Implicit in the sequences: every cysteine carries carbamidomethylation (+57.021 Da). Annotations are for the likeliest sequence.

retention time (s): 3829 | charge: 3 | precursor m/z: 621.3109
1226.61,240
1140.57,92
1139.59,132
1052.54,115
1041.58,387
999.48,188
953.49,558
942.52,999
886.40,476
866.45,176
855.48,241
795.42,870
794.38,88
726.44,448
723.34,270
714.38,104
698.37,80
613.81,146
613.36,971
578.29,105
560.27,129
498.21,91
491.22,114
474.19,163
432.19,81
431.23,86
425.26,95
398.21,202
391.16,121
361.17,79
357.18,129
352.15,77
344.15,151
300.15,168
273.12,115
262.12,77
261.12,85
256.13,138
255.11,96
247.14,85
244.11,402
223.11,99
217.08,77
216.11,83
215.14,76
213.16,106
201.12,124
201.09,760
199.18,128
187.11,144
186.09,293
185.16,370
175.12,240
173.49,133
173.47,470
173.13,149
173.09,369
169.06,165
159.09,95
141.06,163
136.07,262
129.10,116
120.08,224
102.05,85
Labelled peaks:
ion	m/z
Imm-Y	136.07
Imm-W	159.09
b2-NH3	169.06
y1	175.12
b2	186.09
b3-H2O	255.11
int(SAP)	256.13
b3	273.12
int(SYT)	352.15
y6++	398.21
y3	425.26
y11++	613.81
y5	698.37
y6	795.42
y7	866.45
y8	953.49
y10	1139.59
y11	1226.61
Match: ANSYTVSSVSAPSWLHR 0.99
Monoisotopic mass: 1860.9119 Da; Matched intensity: 28%; Backbone bonds with an ion: 10 of 16; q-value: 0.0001; Organism: Labeo rohita
Looks chimeric with: GWLYYEAGQR (2+, m/z 621.80): b2 244.11, y4 431.23, y5 560.27, y6 723.34, y7 886.40, y8 999.48

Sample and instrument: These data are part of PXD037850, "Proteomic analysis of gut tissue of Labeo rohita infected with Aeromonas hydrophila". The specimen is from Labeo rohita. Sample conditions: material: intestine tissue; treatment: vehicle (PBS injection); time: 48 hours post infection. Proteins were digested with trypsin. MS instrument: Orbitrap Fusion | fragmentation: HCD.